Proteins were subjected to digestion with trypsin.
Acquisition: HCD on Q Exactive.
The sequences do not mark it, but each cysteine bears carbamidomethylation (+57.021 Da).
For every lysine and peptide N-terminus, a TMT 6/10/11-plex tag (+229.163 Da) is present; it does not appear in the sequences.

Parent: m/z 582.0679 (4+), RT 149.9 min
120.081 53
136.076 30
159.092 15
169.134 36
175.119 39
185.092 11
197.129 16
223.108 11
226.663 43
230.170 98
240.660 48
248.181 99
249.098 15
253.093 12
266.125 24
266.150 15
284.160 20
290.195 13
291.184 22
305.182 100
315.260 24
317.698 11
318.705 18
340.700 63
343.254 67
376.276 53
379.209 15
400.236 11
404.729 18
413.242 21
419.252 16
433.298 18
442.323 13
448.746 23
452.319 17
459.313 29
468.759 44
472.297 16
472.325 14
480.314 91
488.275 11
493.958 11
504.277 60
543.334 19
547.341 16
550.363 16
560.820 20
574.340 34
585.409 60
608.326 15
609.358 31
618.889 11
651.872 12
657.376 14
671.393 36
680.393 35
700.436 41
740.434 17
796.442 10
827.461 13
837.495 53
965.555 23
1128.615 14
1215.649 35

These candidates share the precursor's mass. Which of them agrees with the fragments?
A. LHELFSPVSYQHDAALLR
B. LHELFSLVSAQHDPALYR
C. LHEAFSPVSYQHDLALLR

Answer: C (LHEAFSPVSYQHDLALLR).

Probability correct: 99%
Peak labels:
| m/z | ion |
|---|---|
| 120.081 | F immonium |
| 136.076 | Y immonium |
| 169.134 | int PV-CO |
| 175.119 | y1 |
| 185.092 | int SP |
| 197.129 | int PV |
| 230.170 | tag ion |
| 240.660 | b2²⁺ |
| 253.093 | int HD |
| 266.125 | int QH |
| 266.150 | int SPV-H2O |
| 284.160 | int SPV |
| 305.182 | b3²⁺ |
| 315.260 | a1 |
| 340.700 | b4²⁺ |
| 343.254 | b1 |
| 413.242 | int DLAL |
| 419.252 | y7²⁺ |
| 448.746 | b6-H2O²⁺ |
| 452.319 | a2 |
| 472.325 | y4 |
| 480.314 | b2 |
| 585.409 | y5 |
| 608.326 | y10²⁺ |
| 609.358 | b3 |
| 680.393 | b4 |
| 700.436 | y6 |
| 827.461 | b5 |
| 837.495 | y7 |
| 965.555 | y8 |
| 1128.615 | y9 |
| 1215.649 | y10 |